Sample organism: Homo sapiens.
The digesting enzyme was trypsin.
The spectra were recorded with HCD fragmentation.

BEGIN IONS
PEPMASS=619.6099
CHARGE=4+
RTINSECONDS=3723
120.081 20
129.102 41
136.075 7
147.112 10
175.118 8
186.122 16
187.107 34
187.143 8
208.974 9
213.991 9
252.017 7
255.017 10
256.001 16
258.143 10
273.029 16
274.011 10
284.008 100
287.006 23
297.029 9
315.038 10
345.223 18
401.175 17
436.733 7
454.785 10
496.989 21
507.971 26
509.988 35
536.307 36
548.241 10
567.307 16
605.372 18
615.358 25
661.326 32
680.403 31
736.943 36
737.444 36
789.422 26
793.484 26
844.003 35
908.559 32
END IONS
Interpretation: ERDFLKTILHRIYGKFLGLR (prob. 0.99)
Formula: C116H187N33O27
Monoisotopic mass: 2474.4274 Da
Explained intensity: 40%
From protein: Serine/threonine-protein phosphatase 2A 56 kDa regulatory subunit delta isoform (PPP2R5D, Q14738)
Neutral mass: 2474.410 Da
Matched peaks:
ion	m/z
imm(F)	120.081
imm(Y)	136.075
y1	175.118
y3	345.223
b3	401.175
b7-H2O++	436.733
b4	548.241
y5	605.372
p-NH3++++	615.358
b5	661.326
y11++	680.403
y12++	736.943
y12++ isotope	737.444
b6	789.422
y13++	793.484
y14++	844.003